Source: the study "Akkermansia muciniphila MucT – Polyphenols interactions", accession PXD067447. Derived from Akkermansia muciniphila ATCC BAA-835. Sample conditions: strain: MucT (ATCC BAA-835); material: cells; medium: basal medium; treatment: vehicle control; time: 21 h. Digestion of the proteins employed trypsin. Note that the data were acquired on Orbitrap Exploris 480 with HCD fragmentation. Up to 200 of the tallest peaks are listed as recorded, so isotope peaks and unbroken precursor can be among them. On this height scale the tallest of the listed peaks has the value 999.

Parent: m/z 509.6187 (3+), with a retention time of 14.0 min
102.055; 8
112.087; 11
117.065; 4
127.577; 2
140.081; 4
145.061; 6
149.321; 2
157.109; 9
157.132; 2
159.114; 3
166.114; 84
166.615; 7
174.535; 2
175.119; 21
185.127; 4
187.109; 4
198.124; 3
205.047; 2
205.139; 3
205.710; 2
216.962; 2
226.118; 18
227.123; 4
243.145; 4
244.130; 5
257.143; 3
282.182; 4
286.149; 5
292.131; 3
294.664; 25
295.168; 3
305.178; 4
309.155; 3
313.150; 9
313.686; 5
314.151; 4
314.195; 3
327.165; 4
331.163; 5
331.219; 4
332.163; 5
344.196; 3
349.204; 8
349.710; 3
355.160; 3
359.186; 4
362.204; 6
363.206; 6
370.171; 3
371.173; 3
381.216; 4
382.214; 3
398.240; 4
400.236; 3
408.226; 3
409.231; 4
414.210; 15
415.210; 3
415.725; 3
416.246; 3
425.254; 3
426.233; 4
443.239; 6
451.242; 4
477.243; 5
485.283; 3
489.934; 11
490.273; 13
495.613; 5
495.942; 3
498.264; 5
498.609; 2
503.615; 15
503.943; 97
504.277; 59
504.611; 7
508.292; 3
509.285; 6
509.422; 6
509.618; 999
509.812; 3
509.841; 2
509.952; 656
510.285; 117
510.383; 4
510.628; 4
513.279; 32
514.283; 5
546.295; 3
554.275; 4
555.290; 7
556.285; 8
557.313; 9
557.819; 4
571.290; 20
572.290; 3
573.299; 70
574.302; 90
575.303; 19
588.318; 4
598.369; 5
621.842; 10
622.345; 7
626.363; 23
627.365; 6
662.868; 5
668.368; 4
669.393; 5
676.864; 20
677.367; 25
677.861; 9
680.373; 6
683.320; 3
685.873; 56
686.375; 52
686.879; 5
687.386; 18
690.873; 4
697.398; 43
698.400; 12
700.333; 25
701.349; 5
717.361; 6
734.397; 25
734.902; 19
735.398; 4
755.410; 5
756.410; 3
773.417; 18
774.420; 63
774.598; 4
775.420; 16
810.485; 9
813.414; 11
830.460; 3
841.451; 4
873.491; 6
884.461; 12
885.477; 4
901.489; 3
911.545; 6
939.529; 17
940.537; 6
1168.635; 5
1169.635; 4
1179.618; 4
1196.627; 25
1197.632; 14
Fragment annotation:
y1	175.12
y2	331.22
y2++	166.11
y4	588.32
y4++	294.66
y5	717.36
y5++	359.19
y6	830.46
y6++	415.73
y7	901.49
y7++	451.24
y9++	557.31
y10++	621.84
y11++	685.87
b3	414.21
b4	513.28
b4++	257.14
b5	626.36
b5++	313.69
b6	697.40
b6++	349.20
b7	810.49
b8	939.53
b10	1196.63
b11++	676.86
y1-H2O	157.11
y2-NH3	314.20
y3-NH3	443.24
y4-NH3	571.29
y4-NH3++	286.15
y5-NH3	700.33
y6-NH3	813.41
y7-NH3	884.46
y11-NH3++	677.37
b6-NH3	680.37
b10-NH3	1179.62
a4	485.28
a5	598.37
a10	1168.64
precursor-H2O+++	503.62
precursor-NH3+++	503.94
precursor+++	509.62
int. IA-CO	157.13
int. IA	185.13
imm E	102.06
imm R-NH3	112.09
y2++ 13C	166.62
y4++ 13C	295.17
b3 13C	415.21
precursor-NH3+++ 13C	504.28
precursor-NH3+++ 13C2	504.61
precursor+++ 13C	509.95
precursor+++ 13C2	510.29
b4 13C	514.28
y9++ 13C	557.82
y4-NH3 13C	572.29
y10++ 13C	622.35
b5 13C	627.37
y11++ 13C	686.38
y11++ 13C2	686.88
b6 13C	698.40
b8 13C	940.54
a10 13C	1169.64
b10 13C	1197.63
Top candidate: RQEVIALEQERR
Est. probability: 0.99
PTMs: none; Calculated mass: 1525.8325 Da; Share of listed intensity explained: 80%; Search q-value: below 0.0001; Source protein: Outer membrane chaperone Skp (OmpH) (Amuc_0405, B2UND1); Location: 101-112; Taxon: Akkermansia muciniphila
Probable second peptide in the scan: GSVSLPNGTGK, 2+, precursor 508.77. Ions: b2 145.06, b3 244.13, b4 331.16, y4 362.20, y6 573.30, y8 773.42